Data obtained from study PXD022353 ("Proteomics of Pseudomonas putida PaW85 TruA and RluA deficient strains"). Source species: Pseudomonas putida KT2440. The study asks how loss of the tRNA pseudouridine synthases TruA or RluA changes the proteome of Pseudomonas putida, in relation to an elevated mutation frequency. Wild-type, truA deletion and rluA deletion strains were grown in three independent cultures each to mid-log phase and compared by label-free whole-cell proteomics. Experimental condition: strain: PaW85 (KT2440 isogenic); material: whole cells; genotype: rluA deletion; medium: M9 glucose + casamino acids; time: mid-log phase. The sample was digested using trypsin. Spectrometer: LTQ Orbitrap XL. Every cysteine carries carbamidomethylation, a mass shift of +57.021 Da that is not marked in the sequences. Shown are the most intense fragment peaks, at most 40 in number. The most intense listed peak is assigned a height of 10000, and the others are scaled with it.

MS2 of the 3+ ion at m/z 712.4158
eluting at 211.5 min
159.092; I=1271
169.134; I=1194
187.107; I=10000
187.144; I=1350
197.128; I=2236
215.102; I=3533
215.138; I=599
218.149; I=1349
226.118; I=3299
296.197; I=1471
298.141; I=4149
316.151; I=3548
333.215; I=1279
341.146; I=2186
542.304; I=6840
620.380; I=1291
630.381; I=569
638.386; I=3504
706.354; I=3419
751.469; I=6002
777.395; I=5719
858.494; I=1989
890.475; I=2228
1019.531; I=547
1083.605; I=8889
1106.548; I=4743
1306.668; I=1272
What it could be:
  VPVVGSVIVTTPQDLALLDAK, probability 0.90
Chemical formula: C97H167N23O30; Explained intensity: 64%; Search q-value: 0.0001; Source protein: Iron-sulfur cluster carrier protein (mrp, Q88NV6); Protein positions: 231-251; Protein's organism: Pseudomonas putida
Peak identities: 187.107 internal-SV | 1083.605 y10 | 542.304 y10++ | 751.469 b8 | 316.151 y3-NH3 | 638.386 b7 | 226.118 internal-PQ | 197.128 b2 | 341.146 internal-PQD | 858.494 y8 | 296.197 b3 | 218.149 y2 | 620.380 b7-H2O | 169.134 a2 | 630.381 y6